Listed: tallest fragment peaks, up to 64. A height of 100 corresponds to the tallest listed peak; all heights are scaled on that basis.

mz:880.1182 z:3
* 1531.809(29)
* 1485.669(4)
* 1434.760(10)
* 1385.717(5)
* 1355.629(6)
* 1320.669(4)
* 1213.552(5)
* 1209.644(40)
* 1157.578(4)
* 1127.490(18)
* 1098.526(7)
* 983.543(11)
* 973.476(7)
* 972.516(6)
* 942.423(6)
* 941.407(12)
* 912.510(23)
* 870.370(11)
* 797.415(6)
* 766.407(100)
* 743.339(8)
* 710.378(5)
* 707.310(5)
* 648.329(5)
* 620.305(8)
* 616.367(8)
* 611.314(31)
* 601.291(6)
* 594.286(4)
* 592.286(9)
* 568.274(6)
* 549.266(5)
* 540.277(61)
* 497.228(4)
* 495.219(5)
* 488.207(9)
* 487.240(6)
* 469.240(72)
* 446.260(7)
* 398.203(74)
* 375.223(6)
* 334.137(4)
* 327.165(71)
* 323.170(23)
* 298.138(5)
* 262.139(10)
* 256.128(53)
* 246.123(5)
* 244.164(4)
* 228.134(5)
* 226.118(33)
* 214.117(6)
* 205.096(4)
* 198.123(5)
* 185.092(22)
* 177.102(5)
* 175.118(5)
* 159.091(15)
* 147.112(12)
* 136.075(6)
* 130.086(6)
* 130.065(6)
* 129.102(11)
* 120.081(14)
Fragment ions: y1 (147.112) | y2 (262.139) | y3 (375.223) | y4 (446.260) | y6 (616.367) | y9 (912.510) | y10 (983.543) | y12 (1209.644) | y14 (1434.760) | y15 (1531.809) | y15++ (766.407) | b2 (185.092) | b3 (256.128) | b4 (327.165) | b5 (398.203) | b6 (469.240) | b7 (540.277) | b8 (611.314) | b9 (710.378) | y1-H2O (129.102) | y1-NH3 (130.086) | y13-NH3 (1320.669) | a3 (228.134) | int PQ-CO (198.123) | int AAA (214.117) | int PQ (226.118) | int PEA (298.138) | int PQP (323.170) | int PPQPE (549.266) | int PEAPAQ (594.286) | int PPQPEA (620.305)
Top candidate: [Acetyl]-AAAAAAAAVGDPQPPQPEAPAQGLALDK (very high)
Modifications: acetylation on the N-terminus | Precursor error: -2.7 ppm | Backbone bonds with an ion: 18 of 27 | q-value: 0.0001 | Protein: E3 ubiquitin-protein ligase UBR3 (Ubr3, Q5U430) | Protein positions: 2-29 | Protein's organism: Mus musculus

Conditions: Sample organism: Mus musculus. Experimental condition: material: male germ cells; fraction: fraction 2. The proteins underwent trypsin digestion. Setup: Q Exactive HF, HCD.